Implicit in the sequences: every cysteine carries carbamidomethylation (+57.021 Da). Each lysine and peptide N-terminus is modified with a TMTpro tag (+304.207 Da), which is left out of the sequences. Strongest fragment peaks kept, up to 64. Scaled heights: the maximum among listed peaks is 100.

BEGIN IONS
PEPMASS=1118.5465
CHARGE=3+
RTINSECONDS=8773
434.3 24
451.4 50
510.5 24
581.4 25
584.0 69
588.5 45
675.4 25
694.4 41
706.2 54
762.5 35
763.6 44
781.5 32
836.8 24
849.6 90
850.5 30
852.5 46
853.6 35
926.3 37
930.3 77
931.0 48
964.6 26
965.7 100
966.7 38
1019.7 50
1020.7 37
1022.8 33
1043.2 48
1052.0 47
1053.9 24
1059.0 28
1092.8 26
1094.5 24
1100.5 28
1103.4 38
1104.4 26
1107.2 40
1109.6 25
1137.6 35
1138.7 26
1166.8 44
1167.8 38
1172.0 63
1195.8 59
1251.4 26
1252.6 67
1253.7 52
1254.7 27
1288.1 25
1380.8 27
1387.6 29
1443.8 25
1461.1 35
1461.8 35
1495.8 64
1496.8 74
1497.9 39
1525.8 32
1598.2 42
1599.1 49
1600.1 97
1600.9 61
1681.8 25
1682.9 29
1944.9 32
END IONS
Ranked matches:
* EFLSALGDDQDWFDEDFGLSSSHK | 0.99
Molecular formula: C138[13C]14H219N31[15N]4O50
Calculated mass: 3352.6021 Da
Precursor error: +4.6 ppm
Explained intensity: 55%
Protein match: Centrosome-associated protein 350 (CEP350, Q5VT06)
Protein positions: 2862-2885
Species: Homo sapiens
Fragment assignments: y1 451.4; y2 588.5; y3 675.4; y4 762.5; y5 849.6; y7 1019.7; y7^2 510.5; y8^2 584.0; y11 1525.8; y12^2 836.8; y13^2 930.3; y19^2 1251.4; y22^2 1387.6; y23^2 1461.1; b1 434.3; b2 581.4; b3 694.4; b4 781.5; b5 852.5; b6 965.7; b8 1137.6; b10 1380.8; b11 1495.8; b12 1681.8; b16^2 1094.5; y11^2 or b4-18 763.6; y16-17^2 or y16-18^2 1100.5; y8 or y17^2 1166.8; b9 or b19^2 1252.6; y5 iso1 850.5; b6 iso1 966.7; y7 iso1 1020.7; b8 iso1 1138.7; b11 iso1 1496.8; b12 iso1 1682.9

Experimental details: Derived from Homo sapiens. Sample details: strain: HEK293A; material: cells; extract: streptavidin pulldown of biotinylated proteins; multiplexed conditions: Galphaq(Q209L)-TurboID, Galphaq(wild type)-TurboID, TurboID-CaaX control. For digestion, trypsin was used. Instrument used: Orbitrap Fusion. Fragmentation used: CID. Fragments were measured at unit resolution, so match them within 0.5 m/z.